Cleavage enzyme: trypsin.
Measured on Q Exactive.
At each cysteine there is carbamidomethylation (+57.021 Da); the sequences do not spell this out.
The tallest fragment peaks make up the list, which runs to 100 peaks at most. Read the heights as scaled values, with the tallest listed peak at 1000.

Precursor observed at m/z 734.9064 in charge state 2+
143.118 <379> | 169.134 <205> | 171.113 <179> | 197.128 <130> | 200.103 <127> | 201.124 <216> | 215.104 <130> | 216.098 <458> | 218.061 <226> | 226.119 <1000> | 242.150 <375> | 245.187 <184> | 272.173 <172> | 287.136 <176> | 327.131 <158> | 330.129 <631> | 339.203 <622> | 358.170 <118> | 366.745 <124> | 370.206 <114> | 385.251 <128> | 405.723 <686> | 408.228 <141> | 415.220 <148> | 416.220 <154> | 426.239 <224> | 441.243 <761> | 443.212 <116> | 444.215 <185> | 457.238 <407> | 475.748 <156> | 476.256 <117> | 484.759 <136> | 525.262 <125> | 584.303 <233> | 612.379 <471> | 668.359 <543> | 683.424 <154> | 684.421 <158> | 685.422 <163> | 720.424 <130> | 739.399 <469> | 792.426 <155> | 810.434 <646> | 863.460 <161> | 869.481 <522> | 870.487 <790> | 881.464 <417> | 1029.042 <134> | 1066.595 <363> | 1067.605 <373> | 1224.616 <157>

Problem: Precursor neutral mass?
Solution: 1467.798 Da, found by subtracting 1.00728 from the m/z and multiplying the difference by 2.

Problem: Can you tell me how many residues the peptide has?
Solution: 15 residues long.

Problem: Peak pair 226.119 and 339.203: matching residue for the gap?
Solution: With a residue mass of 113.084, leucine or isoleucine (L/I) matches the gap of 113.084.

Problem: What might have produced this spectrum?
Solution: PQISLEAAASQAGLI (prob. 99%)

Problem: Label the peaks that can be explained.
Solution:
b2	226.119
internal AGL	242.150
y2	245.187
internal ASQ	287.136
b3	339.203
internal AASQ	358.170
internal QAGL	370.206
b4-H2O	408.228
b4	426.239
b6	668.359
b7	739.399
b8-H2O	792.426
b8	810.434
b9-H2O	863.460
b9	881.464
b13	1224.616

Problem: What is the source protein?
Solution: Carbohydrate kinase, PfkB family (BruAb1_0165, Q57FK7), residues 316 to 330.

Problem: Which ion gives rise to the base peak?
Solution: The peak at m/z 226.119 comes from b2, that is, the first 2 residues (PQ), charge 1+.

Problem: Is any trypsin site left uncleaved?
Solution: There are none.

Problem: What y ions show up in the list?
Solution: y2.